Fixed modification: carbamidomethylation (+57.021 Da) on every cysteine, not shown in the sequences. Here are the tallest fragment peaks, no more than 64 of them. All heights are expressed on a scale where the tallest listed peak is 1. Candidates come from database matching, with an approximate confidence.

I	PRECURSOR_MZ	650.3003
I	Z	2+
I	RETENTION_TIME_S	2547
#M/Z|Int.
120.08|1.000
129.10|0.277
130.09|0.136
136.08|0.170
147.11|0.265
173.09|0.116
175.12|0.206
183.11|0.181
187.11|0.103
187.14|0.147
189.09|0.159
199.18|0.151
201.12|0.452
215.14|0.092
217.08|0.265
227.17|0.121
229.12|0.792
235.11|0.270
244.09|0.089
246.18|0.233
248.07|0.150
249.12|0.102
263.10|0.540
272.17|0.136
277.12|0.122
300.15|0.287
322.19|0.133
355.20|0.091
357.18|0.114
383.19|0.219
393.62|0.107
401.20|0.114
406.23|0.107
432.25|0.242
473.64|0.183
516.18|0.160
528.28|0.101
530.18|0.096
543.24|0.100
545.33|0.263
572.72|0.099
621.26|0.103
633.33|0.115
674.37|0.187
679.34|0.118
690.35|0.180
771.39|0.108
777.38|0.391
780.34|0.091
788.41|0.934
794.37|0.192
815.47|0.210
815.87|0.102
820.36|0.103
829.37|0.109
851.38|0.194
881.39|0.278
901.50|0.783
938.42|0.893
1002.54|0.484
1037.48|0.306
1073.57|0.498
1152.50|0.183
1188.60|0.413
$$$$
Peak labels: y1 +R = 175.12; y2 +F = 322.19; y5 +DIE = 679.34; y6 +D = 794.37; y7 +S = 881.39; y8 +G = 938.42; y9 +V = 1037.48; y10 +D = 1152.50; b2 +FD = 263.10; b6 = 621.26; a2 = 235.11; imm(F) = 120.08
First choice: FDVGSDDIEFR, 90%
Backbone bonds with an ion: 8 of 10; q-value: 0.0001; Precursor neutral mass: 1298.586 Da; Stretches of unproven order: D7-E9

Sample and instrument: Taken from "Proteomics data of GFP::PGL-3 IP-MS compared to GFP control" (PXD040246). The sample was obtained from Caenorhabditis elegans. Experimental condition: material: embryos; treatment: heat stress (26 °C); extract: GFP-Trap immunoprecipitation. Proteolysis: trypsin. These are HCD spectra acquired on Orbitrap Exploris 480.